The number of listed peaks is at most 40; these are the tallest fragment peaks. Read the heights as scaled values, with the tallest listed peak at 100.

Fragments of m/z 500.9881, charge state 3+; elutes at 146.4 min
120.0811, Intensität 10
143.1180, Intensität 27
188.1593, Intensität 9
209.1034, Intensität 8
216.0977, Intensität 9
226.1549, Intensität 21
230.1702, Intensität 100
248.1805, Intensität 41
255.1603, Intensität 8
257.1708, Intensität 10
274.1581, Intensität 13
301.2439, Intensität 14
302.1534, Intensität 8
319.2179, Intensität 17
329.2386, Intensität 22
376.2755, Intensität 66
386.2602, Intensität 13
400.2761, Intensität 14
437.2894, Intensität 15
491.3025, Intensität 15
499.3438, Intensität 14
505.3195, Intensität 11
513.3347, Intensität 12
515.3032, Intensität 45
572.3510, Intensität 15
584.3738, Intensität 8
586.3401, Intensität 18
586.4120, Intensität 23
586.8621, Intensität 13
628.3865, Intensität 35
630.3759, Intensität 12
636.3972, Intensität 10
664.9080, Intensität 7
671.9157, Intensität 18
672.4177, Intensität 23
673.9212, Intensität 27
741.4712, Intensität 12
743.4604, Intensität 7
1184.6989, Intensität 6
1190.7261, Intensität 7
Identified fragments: 230.1702 is intact tag, 301.2439 is a1, 329.2386 is b1, 376.2755 is y1, 386.2602 is b2, 437.2894 is y5(2+), 491.3025 is y2, 499.3438 is b3, 586.8621 is y8(2+), 628.3865 is b4, 630.3759 is y3-17, 741.4712 is b5, 743.4604 is y4-17
Shortlist:
#1 [TMT6plex]-VGLELLRDK[TMT6plex]: 0.99
Modifications: a TMT 6/10/11-plex tag on the N-terminus and a TMT 6/10/11-plex tag on K9 | Precursor mass error: -1.1 ppm | Matched intensity: 44% | Bonds covered: 7 of 8 | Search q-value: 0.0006 | Source protein: Stabilin-1 (STAB1, Q9NY15) | Position in protein: 1585-1593 | Protein's organism: Homo sapiens | Neutral mass: 1499.942 Da

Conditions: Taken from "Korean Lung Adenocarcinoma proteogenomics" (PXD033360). Organism of origin: Homo sapiens. Sample conditions: material: lung tissue; clinical group: never-smoker lung adenocarcinoma without EGFR or ALK alteration; extract: tryptic peptides, high-pH reversed-phase fraction, global proteome; fraction: 18. The protease here was trypsin. Setup: Q Exactive, HCD.